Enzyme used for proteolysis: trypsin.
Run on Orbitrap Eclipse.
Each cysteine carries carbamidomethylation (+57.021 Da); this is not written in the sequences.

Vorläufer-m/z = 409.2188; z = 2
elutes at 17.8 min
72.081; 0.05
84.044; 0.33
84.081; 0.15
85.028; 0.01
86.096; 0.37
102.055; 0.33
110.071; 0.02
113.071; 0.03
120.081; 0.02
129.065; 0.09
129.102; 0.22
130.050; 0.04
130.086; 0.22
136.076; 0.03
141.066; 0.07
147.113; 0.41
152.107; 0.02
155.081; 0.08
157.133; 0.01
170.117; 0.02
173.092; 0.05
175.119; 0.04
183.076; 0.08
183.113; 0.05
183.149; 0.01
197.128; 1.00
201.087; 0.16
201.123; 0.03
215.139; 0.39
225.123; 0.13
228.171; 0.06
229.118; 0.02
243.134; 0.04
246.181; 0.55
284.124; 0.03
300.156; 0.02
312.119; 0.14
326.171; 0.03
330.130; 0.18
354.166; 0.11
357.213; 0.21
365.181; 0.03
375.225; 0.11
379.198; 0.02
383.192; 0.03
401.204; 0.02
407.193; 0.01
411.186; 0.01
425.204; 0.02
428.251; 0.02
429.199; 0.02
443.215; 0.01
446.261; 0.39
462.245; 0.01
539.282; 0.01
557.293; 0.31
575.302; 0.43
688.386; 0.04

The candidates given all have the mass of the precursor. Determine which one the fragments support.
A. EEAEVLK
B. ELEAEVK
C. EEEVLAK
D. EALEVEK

B; ELEAEVK. b and y ions that find a matching peak: 3 for A, 8 for B, 2 for C and 5 for D.

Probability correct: 0.99
Identified fragments: 246.181 is y2, 575.302 is y5, 147.113 is y1, 446.261 is y4, 215.139 is a2, 86.096 is immonium L/I, 84.044 is immonium E-H2O, 102.055 is a1, 557.293 is y5-H2O, 129.102 is y1-H2O, 130.086 is y1-NH3, 357.213 is y3-H2O, 330.130 is int(EAE), 201.087 is int(EA), 84.081 is immonium K-NH3, 312.119 is int(EAE-H2O), 225.123 is b2-H2O, 375.225 is y3, 354.166 is b3-H2O, 183.076 is int(EA-H2O), 228.171 is y2-H2O, 173.092 is int(EA-CO), 72.081 is immonium V, 243.134 is b2, 688.386 is y6, 201.123 is int(EV-CO), 425.204 is b4-H2O, 429.199 is int(EAEV), 229.118 is int(EV), 428.251 is y4-H2O, 300.156 is int(AEV), 443.215 is b4